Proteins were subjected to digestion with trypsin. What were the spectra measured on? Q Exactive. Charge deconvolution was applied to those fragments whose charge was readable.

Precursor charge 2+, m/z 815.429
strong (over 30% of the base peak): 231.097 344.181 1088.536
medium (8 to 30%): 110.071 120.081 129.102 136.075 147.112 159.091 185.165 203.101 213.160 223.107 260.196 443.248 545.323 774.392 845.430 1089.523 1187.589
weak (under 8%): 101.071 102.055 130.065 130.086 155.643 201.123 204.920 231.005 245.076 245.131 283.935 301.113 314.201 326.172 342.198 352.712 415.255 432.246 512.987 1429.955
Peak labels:
147.112: y1+
260.196: y2+
432.246: y4+
545.323: y5+
774.392: y8+
845.430: y9+
1088.536: y11+
1187.589: y12+
231.097: b2+
344.181: b3+
443.248: b4+
129.102: y1-H2O+
130.086: y1-NH3+
326.172: b3-H2O+
203.101: a2+
415.255: a4+
185.165: internal LV-CO
213.160: internal LV
301.113: internal AGGD
342.198: internal ELV
102.055: imm(E)
159.091: imm(W)
Interpretation: TELVVGWAGGDIGDLK
Probability correct: 99%
Mods: none
Chemical formula: C73H116N18O24
Calculated mass: 1628.8410 Da
Matched intensity: 76%
Bonds covered: 10 of 15
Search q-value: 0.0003
Order not shown by the fragments: T1-E2, G6-W7, G9-D11, G13-D14